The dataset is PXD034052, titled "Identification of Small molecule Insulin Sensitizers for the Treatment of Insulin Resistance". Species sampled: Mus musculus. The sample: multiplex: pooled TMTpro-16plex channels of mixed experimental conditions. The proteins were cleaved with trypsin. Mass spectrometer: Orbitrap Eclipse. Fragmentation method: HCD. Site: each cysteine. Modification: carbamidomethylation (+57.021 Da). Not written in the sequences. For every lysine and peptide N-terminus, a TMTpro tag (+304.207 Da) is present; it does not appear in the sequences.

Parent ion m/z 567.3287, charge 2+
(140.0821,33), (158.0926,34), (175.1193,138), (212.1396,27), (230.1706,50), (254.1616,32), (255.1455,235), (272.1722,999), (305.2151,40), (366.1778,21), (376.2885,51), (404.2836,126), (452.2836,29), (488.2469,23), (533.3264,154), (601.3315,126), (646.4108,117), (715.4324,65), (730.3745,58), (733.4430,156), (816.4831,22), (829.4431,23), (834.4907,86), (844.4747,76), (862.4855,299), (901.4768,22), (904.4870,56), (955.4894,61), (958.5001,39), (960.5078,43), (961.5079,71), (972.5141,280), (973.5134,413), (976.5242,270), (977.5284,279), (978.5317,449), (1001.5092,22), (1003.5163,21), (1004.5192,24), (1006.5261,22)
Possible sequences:
* VELSEPR: 99%
Modifications: only the fixed ones; Chemical formula: C43[13C]7H85N11[15N]2O16; Precursor mass error: +1.4 ppm; Matched intensity: 55%; Backbone bonds with an ion: 6 of 6; Protein's organism: Mus musculus
Fragment matches: 175.1193 (y1), 272.1722 (y2), 488.2469 (y4), 601.3315 (y5), 730.3745 (y6), 404.2836 (b1), 533.3264 (b2), 646.4108 (b3), 733.4430 (b4), 862.4855 (b5), 158.0926 (y1-NH3), 254.1616 (y2-H2O), 255.1455 (y2-NH3), 715.4324 (b4-H2O), 844.4747 (b5-H2O), 376.2885 (a1), 834.4907 (a5), 305.2151 (cleaved tag)